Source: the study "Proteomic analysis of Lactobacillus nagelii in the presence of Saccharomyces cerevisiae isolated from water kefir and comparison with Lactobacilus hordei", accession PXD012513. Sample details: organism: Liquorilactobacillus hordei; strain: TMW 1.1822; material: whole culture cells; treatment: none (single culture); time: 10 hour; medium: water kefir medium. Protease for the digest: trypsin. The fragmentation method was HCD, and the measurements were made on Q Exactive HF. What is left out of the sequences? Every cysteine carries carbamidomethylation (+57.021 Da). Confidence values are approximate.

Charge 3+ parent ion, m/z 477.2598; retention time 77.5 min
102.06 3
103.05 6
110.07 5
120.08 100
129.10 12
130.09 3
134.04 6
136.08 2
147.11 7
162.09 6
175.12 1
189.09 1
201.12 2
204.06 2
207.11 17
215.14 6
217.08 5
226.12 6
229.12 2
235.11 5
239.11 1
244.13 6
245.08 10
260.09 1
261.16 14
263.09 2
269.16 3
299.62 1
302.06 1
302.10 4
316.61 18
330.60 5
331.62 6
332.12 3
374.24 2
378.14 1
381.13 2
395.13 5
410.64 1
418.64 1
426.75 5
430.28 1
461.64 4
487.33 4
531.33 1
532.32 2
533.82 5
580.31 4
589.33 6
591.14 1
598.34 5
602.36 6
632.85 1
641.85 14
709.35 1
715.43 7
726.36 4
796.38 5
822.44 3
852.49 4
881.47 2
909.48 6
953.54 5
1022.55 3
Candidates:
1. FSELTHLDIINK (confidence 0.99)
PTMs: none
Chemical formula: C65H104N16O20
Calculated monoisotopic mass: 1428.7613 Da
Precursor error: -2.6 ppm
Share of listed intensity explained: 64%
Cleavages seen: 11 of 11
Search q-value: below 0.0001
From protein: Uridylate kinase (pyrH, A0A3Q8CDF1)
Location: 182-193
Protein's organism: Liquorilactobacillus hordei
Peak assignments:
- 102.06: Imm-E
- 110.07: Imm-H
- 120.08: Imm-F
- 129.10: y1-H2O
- 130.09: y1-NH3
- 147.11: y1
- 201.12: internal-LD-CO
- 207.11: a2
- 215.14: internal-LT
- 229.12: internal-LD
- 235.11: b2
- 239.11: internal-TH
- 244.13: y2-NH3
- 261.16: y2
- 374.24: y3
- 426.75: y7 2+
- 487.33: y4
- 533.82: y9 2+
- 589.33: y10-H2O 2+
- 598.34: y10 2+
- 602.36: y5
- 632.85: y11-H2O 2+
- 641.85: y11 2+
- 715.43: y6
- 852.49: y7
- 953.54: y8